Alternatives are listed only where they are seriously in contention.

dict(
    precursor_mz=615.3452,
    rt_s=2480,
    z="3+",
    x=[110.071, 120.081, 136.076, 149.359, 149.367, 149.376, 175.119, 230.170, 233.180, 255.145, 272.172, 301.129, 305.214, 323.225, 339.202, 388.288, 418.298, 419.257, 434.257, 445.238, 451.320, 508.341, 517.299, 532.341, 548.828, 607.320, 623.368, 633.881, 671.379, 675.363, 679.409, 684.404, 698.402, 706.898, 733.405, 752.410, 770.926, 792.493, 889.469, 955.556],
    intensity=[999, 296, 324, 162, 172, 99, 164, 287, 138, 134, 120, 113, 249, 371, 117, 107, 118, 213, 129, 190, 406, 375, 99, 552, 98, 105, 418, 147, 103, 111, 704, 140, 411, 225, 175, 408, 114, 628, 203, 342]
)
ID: [TMTpro]-NIFIYHEDGK[TMTpro] (0.99)
PTMs: a TMTpro tag on the N-terminus and a TMTpro tag on K10 | Precursor mass error: +0.7 ppm | Backbone bonds with an ion: 9 of 9 | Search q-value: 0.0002 | Source protein: ArfGAP with dual PH domains 1 (Adap1, E9PY16) | Observed mass: 1843.014 Da | Order not fixed by the main ion series: none
Fragment matches:
  110.071 Imm-H
  120.081 Imm-F
  136.076 Imm-Y
  301.129 int YH
  305.214 tag ion
  419.257 b1
  445.238 y5++
  451.320 y1
  508.341 y2
  532.341 b2
  623.368 y3
  679.409 b3
  752.410 y4
  792.493 b4
  889.469 y5
  955.556 b5

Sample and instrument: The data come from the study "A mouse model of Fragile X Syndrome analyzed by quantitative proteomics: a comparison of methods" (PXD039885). Sample origin: Mus musculus. The sample: material: cerebellum; tmt mix: wild type and Fmr1 knockout. enzyme=trypsin. MS/MS on Orbitrap Eclipse, fragmentation by HCD.